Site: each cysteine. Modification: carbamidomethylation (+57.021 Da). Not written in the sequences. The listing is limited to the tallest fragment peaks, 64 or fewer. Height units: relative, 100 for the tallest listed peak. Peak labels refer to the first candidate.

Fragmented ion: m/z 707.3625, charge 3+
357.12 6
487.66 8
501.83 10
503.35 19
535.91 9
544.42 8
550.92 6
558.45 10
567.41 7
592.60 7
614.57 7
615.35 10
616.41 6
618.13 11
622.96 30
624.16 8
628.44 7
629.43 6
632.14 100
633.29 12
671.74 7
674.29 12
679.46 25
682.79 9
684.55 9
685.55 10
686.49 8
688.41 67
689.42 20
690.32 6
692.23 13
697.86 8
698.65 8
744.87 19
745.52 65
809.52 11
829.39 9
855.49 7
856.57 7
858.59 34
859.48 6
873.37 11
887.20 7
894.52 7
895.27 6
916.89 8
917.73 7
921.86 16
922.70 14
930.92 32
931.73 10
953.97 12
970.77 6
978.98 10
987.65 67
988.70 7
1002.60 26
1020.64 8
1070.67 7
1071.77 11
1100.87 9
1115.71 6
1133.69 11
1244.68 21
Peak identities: 503.35 is y4, 745.52 is y6 +IE, 858.59 is y7 +L, 550.92 is y9^2 +IE, 1020.64 is b8, 1133.69 is b9 +I, 567.41 is b9^2, 632.14 is b10^2 +E, 688.41 is b11^2 +L, 744.87 is b12^2 +I, 809.52 is b13^2 +E, 357.12 is b3-H2O, 855.49 is b7-H2O, 501.83 is b8-H2O^2, 1115.71 is b9-H2O, 558.45 is b9-H2O^2, 1244.68 is b10-H2O, 622.96 is b10-H2O^2, 679.46 is b11-H2O^2, 873.37 is b7 or y14^2, 930.92 is y15^2 or b15^2, 987.65 is y8 or b16^2, 859.48 is y7+i
Rank 1: EMNLNRDFIELIENEIK
Posterior probability: 0.99
Theoretical neutral mass: 2119.0620 Da; Mass error: +1.8 ppm; Intensity explained: 60%; Backbone bonds with an ion: 6 of 16; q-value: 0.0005; Protein match: Sporulation inhibitor sda (sda, Q7WY62); Residues: 24-40; Protein's organism: Bacillus subtilis; Observed mass: 2119.066 Da; Cleavage: one end was not made by the enzyme; Stretches of unproven order: E1-F8, N14-K17

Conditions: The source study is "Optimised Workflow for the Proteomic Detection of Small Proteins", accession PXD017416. Sample origin: Bacillus subtilis subsp. subtilis str. 168. The peptides come from proteins digested with trypsin. MS2 fragmentation method: CID. Fragment masses are of low resolution, good to about 0.5 m/z.